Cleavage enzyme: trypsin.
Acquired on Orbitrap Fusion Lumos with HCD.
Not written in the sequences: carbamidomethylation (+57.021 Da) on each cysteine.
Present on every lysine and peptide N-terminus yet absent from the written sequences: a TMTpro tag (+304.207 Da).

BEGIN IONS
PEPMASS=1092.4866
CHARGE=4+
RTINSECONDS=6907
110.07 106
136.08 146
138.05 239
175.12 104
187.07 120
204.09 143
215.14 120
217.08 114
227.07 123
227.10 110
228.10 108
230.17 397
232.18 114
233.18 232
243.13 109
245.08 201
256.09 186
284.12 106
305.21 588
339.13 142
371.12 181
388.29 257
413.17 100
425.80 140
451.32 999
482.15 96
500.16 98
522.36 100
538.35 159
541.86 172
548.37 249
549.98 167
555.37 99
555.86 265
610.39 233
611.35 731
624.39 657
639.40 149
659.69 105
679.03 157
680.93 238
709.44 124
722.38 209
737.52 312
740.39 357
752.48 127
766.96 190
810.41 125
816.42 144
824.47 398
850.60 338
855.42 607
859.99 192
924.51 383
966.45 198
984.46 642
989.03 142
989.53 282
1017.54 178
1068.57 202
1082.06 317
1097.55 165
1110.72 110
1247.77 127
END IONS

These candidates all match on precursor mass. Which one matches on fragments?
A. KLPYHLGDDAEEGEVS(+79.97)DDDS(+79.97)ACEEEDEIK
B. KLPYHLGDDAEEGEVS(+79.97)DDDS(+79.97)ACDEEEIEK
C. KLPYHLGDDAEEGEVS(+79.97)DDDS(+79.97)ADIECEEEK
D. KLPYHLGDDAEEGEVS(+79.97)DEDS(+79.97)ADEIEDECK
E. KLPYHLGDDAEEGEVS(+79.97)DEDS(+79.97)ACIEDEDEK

D, that is, KLPYHLGDDAEEGEVS(+79.97)DEDS(+79.97)ADEIEDECK.

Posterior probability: 0.99
Assignments: 451.32 = y1, 611.35 = y2, 624.39 = b5++, 984.46 = y5, 855.42 = y4, 305.21 = intact tag, 824.47 = b9++, 924.51 = b11++, 740.39 = y3, 850.60 = b2, 1082.06 = b14++, 737.52 = b1, 989.53 = b12++ M+1, 555.86 = b4++, 680.93 = b6++, 722.38 = y3-H2O, 245.08 = int DE, 966.45 = y5-H2O, 859.99 = b10++, 766.96 = b8++, 1017.54 = b13++, 549.98 = b9+++, 1097.55 = y6, 136.08 = imm Y, 989.03 = b12++, 425.80 = b2++, 1247.77 = b5, 709.44 = b7++, 227.07 = int DE-H2O, 187.07 = int DA, 215.14 = int EI-CO, 217.08 = int DE-CO, 1110.72 = b4, 243.13 = int EI, 110.07 = imm H, 659.69 = b12+++